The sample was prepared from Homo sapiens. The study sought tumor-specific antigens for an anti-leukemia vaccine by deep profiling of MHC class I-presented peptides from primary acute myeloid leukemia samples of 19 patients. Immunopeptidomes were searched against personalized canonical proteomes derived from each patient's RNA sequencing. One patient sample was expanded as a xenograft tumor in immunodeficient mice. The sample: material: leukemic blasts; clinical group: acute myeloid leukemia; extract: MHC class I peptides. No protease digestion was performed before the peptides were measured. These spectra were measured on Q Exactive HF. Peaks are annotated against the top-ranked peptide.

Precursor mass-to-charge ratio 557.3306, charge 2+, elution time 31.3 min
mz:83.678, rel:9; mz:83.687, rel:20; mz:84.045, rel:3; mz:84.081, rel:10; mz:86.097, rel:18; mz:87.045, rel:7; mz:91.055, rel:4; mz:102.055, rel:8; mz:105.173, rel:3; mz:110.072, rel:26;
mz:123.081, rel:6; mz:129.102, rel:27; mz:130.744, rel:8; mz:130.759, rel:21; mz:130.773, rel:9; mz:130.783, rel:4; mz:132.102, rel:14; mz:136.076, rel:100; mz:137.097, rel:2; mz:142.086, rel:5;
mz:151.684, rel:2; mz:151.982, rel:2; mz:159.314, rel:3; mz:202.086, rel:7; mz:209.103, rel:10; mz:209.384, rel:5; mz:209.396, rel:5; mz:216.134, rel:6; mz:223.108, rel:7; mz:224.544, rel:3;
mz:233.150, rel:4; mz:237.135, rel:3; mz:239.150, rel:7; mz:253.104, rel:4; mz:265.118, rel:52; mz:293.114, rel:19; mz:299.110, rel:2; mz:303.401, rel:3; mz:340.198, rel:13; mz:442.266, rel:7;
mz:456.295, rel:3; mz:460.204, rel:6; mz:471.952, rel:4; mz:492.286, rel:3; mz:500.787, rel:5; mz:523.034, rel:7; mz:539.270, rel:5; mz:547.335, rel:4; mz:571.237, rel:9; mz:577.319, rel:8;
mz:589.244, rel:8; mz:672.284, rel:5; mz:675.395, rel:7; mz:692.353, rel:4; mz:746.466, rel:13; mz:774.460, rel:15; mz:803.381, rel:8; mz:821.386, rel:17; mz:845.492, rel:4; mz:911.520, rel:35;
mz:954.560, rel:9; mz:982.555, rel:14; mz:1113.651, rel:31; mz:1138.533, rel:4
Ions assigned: {"immonium Q-NH3": 84.045, "immonium K-NH3": 84.081, "immonium L/I": 86.097, "immonium H": 110.072, "y1": 132.102, "immonium Y": 136.076, "b2-NH3": 239.150, "y3": 340.198, "b4": 547.335, "b5": 675.395, "a6": 746.466, "b6": 774.460, "b7": 911.520, "a8": 954.560, "b8": 982.555, "p": 1113.651}
Putative IDs:
1. VRYKQVHAL [high]
PTMs: none; Chemical formula: C51H84N16O12; Calculated monoisotopic mass: 1112.6455 Da; Precursor mass error: +1.1 ppm; Bonds covered: 5 of 8; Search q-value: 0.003; Protein's organism: Homo sapiens; Order taken from the database: V1-K4